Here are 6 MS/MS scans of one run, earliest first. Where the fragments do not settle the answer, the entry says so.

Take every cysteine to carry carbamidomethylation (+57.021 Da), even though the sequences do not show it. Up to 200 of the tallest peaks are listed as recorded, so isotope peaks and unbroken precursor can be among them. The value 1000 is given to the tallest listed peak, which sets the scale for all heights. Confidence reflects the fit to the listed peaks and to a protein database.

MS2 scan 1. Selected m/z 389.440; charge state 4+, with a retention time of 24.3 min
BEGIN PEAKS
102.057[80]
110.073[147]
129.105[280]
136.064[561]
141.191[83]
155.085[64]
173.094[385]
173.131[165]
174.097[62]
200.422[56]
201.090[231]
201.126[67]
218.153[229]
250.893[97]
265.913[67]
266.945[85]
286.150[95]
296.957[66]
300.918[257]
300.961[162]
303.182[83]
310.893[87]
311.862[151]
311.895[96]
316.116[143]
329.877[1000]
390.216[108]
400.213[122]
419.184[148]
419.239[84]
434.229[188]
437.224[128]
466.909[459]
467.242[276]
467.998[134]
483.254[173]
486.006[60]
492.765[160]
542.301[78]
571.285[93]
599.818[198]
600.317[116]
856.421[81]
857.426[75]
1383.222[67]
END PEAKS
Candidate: no confident match

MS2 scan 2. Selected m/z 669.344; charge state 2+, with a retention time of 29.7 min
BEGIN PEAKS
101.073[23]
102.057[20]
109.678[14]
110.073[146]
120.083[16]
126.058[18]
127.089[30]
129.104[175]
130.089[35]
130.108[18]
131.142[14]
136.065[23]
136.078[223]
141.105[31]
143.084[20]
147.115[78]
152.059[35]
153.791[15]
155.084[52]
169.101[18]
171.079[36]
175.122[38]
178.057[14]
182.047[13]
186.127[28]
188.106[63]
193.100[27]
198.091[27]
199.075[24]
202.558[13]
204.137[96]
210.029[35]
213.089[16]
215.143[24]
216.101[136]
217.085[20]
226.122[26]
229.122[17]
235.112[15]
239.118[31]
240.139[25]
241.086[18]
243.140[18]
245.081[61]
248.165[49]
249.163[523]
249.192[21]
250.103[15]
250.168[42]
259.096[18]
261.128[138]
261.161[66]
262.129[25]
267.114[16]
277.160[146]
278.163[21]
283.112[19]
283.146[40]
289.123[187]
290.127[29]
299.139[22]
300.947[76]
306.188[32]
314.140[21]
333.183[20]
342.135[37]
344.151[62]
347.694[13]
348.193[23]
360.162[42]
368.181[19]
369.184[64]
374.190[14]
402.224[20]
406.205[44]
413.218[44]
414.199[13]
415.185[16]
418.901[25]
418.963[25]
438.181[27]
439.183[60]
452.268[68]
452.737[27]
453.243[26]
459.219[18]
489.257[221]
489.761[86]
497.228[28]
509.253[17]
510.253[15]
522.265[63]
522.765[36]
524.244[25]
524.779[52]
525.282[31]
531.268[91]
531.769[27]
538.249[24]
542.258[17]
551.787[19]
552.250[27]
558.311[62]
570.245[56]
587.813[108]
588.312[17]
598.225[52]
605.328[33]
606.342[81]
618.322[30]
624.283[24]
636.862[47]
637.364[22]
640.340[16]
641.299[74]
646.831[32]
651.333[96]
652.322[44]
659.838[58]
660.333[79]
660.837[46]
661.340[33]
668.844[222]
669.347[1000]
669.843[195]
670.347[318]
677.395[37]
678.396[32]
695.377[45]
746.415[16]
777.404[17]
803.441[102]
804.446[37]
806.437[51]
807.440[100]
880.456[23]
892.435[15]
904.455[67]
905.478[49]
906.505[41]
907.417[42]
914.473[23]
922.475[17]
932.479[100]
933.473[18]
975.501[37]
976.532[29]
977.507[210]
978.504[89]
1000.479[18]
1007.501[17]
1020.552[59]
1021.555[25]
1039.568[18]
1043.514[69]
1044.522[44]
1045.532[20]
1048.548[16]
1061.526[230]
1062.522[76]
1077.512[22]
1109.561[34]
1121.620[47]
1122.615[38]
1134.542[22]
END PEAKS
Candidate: unidentified

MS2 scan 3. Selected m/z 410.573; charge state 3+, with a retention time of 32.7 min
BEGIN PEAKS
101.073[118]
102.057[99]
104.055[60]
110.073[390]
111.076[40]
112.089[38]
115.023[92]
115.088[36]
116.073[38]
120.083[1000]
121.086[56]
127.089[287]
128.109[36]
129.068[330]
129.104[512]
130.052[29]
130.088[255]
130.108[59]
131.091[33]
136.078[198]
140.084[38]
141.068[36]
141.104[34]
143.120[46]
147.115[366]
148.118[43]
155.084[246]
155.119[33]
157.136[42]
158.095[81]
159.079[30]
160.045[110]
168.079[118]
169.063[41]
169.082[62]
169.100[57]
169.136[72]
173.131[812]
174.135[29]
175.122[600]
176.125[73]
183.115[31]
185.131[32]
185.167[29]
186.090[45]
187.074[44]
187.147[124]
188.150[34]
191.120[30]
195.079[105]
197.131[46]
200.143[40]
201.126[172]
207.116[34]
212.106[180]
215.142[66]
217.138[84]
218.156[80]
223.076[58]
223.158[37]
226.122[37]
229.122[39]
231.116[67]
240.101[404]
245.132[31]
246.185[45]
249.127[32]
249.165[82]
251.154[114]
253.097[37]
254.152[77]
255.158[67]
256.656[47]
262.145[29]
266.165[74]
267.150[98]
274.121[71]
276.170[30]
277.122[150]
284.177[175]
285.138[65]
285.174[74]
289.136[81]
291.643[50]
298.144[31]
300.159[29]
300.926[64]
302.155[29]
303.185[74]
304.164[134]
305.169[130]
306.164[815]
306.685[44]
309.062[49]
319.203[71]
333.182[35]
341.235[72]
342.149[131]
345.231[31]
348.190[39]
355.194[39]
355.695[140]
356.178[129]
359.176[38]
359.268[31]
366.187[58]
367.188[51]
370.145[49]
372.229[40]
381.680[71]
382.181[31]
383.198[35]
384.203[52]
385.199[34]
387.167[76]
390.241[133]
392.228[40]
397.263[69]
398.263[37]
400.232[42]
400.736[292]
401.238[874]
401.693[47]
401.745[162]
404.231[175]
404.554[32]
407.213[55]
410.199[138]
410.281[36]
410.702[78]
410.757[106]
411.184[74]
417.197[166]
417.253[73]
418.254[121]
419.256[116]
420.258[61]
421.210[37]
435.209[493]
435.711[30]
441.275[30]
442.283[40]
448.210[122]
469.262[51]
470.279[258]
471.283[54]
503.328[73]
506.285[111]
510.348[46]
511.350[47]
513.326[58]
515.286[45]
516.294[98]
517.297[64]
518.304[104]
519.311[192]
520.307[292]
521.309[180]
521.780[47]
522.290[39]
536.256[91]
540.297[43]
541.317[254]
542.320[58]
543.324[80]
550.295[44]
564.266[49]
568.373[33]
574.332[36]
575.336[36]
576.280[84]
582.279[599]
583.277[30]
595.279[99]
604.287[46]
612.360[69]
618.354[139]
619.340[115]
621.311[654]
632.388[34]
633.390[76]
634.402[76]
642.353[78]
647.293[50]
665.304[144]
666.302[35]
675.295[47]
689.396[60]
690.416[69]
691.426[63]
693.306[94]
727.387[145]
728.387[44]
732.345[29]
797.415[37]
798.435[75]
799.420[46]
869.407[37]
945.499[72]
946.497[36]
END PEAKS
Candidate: RLAEAADLATAK
Estimated confidence: fairly high
Chemical formula: C52H92N16O18
Calculated monoisotopic mass: 1228.6776 Da
Species: Brochothrix thermosphacta
Order not fixed by the main ion series: R1-A3
Identified fragments:
| m/z | ion |
|---|---|
| 129.104 | y1-18 |
| 147.115 | y1 |
| 127.089 | b2-17^2 |
| 470.279 | b4 |
| 130.088 | y1-17 |
| 541.317 | b5 |
| 201.126 | y2-17 |
| 727.387 | b7 |
| 618.354 | y6 |
| 390.241 | y4 |
| 102.057 | immonium E |
| 218.156 | y2 |
| 503.328 | y5 |
| 341.235 | b3 |
| 319.203 | y3 |
| 612.360 | b6 |
| 689.396 | y7 |
| 130.108 | y1-18 isotope |
| 513.326 | a5 |
| 542.320 | b5 isotope |
| 471.283 | b4 isotope |
| 306.685 | b6^2 |
| 728.387 | b7 isotope |
| 148.118 | y1 isotope |
| 200.143 | y2-18 |
| 372.229 | y4-18 |
| 442.283 | a4 |
| 355.194 | b7-18^2 |
| 112.089 | immonium R-17 |
| 131.091 | y1-17 isotope |

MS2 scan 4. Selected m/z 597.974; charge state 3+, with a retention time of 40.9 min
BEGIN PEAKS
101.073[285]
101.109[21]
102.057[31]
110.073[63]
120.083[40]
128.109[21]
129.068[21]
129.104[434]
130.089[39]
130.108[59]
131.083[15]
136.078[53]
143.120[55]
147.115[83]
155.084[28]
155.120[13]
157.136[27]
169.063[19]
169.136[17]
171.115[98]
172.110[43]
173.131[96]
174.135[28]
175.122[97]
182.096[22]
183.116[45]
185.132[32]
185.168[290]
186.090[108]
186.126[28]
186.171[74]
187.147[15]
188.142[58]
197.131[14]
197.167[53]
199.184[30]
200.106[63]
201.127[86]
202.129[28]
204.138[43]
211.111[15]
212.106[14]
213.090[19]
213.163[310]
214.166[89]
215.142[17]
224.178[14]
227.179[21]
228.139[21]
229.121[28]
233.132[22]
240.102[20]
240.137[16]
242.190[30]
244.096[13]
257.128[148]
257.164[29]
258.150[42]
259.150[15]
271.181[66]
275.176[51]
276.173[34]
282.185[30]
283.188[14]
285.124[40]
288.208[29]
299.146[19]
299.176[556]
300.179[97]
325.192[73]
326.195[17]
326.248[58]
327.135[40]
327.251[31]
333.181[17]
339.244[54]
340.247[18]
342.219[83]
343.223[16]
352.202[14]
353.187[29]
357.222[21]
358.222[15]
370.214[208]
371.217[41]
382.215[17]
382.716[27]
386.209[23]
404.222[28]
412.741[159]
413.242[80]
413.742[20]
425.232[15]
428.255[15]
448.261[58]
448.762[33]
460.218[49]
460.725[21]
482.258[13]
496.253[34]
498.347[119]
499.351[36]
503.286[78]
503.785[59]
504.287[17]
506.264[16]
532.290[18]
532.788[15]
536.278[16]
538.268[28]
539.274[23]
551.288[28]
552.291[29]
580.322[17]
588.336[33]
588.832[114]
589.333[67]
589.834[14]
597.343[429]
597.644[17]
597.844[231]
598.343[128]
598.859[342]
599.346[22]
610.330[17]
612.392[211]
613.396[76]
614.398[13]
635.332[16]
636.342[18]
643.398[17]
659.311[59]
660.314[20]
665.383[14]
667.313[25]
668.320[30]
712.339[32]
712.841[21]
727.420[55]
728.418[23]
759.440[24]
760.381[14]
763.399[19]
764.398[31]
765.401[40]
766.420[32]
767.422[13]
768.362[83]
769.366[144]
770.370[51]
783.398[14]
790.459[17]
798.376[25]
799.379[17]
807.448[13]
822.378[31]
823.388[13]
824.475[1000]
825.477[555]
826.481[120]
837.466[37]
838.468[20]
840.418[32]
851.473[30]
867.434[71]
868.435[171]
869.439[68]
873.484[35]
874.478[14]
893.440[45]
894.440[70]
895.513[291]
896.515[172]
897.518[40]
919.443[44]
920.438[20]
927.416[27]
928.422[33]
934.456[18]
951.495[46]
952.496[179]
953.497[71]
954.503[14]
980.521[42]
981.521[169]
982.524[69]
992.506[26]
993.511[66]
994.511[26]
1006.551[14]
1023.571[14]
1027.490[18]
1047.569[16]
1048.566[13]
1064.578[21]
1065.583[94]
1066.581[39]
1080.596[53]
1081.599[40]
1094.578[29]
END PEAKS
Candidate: KTLLSSENPYYYEGK
Estimated confidence: fairly high
Chemical formula: C82H122N18O27
Calculated monoisotopic mass: 1790.8727 Da
Order not fixed by the main ion series: K1-E7
Identified fragments:
| m/z | ion |
|---|---|
| 129.104 | y1-18 |
| 612.392 | b6-18 |
| 147.115 | y1 |
| 613.396 | b6-18 isotope |
| 659.311 | y5 |
| 130.108 | y1-18 isotope |
| 136.078 | immonium Y |
| 460.218 | y7^2 |
| 919.443 | y7 |
| 204.138 | y2 |
| 130.089 | y1-17 |
| 873.484 | b8 |
| 496.253 | y4 |
| 822.378 | y6 |
| 102.057 | immonium E |
| 186.126 | y2-18 |
| 759.440 | b7 |
| 101.109 | a1 |
| 920.438 | y7 isotope |
| 660.314 | y5 isotope |
| 333.181 | y3 |
| 823.388 | y6 isotope |
| 614.398 | b6-18 2nd isotope |

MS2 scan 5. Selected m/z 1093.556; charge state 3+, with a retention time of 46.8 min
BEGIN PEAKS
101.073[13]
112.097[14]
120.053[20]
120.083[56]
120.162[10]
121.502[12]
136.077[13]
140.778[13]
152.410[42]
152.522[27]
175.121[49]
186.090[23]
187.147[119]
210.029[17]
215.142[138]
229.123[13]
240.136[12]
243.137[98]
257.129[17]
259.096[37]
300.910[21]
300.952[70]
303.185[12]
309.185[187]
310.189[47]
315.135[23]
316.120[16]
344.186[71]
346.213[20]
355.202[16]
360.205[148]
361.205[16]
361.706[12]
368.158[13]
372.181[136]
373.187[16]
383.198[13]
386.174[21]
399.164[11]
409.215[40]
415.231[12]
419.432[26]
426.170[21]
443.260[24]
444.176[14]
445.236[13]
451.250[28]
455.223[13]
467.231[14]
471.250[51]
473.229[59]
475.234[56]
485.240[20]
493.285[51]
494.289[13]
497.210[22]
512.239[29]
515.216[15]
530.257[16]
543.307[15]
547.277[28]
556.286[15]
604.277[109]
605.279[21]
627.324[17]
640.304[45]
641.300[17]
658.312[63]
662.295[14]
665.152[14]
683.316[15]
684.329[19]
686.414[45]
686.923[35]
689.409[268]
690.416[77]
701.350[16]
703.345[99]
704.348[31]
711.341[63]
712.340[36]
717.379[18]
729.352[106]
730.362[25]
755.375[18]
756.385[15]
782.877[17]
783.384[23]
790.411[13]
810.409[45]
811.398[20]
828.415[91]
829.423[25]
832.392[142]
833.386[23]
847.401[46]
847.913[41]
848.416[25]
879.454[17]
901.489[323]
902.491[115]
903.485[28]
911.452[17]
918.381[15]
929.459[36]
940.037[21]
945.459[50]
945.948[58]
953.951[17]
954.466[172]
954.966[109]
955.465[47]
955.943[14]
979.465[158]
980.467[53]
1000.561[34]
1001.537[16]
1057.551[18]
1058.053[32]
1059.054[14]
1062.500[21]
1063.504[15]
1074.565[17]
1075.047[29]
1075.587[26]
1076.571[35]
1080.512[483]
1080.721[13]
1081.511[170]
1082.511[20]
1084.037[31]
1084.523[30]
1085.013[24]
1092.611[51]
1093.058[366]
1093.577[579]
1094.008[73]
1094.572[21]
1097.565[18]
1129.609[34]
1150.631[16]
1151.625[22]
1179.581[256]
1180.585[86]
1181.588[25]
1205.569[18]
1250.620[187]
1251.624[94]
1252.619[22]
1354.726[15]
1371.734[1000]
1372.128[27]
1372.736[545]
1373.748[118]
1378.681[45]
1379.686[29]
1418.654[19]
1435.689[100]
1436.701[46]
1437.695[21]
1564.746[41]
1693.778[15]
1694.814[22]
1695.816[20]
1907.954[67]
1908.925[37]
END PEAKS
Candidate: unassigned

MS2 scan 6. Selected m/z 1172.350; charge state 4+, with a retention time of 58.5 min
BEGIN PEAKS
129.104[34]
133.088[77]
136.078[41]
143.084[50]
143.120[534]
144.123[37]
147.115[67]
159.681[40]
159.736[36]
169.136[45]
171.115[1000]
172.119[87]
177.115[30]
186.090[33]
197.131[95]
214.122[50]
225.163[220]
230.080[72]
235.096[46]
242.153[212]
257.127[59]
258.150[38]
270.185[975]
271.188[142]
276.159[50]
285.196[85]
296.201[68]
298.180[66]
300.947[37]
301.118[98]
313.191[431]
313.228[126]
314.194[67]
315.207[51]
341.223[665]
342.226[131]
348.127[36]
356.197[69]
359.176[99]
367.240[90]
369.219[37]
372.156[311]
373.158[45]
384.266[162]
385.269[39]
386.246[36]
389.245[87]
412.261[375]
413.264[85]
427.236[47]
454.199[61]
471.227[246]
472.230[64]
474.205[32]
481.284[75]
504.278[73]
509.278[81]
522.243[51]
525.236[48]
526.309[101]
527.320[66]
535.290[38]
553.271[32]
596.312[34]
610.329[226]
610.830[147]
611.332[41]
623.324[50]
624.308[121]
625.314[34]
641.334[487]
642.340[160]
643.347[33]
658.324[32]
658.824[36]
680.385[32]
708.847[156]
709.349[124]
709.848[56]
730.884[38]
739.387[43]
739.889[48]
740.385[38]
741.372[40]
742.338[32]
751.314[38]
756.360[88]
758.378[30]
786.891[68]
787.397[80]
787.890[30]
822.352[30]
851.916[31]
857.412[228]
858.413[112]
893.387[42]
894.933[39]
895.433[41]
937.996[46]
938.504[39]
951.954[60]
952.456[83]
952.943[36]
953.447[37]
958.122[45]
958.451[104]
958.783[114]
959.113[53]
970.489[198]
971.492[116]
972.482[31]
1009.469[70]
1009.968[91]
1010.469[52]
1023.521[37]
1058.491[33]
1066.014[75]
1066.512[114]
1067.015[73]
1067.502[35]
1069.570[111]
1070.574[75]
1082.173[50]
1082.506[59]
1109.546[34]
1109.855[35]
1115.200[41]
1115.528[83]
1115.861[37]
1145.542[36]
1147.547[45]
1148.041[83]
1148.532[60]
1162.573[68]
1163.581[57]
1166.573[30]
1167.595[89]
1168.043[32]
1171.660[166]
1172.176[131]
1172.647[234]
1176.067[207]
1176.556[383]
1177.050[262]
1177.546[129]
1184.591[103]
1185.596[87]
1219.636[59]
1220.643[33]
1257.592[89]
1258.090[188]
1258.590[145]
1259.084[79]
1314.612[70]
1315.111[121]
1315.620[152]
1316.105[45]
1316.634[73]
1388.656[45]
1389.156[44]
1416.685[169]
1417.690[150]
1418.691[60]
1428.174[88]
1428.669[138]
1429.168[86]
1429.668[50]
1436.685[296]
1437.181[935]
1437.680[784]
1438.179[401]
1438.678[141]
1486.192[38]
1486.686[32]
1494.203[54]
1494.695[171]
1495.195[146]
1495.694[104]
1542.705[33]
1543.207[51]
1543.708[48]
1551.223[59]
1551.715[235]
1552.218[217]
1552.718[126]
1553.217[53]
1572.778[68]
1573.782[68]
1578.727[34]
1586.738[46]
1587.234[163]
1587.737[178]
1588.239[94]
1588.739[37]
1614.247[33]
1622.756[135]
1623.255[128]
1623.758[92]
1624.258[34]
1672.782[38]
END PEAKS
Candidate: unidentified

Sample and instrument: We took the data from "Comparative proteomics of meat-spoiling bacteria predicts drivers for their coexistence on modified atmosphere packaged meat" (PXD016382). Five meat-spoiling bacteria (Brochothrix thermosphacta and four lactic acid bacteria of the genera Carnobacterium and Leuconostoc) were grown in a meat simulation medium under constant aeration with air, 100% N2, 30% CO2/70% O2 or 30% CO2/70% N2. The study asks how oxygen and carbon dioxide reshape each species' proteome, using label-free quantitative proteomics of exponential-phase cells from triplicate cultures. Protease for the digest: trypsin. The mass spectrometer used was Q Exactive HF-X, with HCD as the fragmentation method.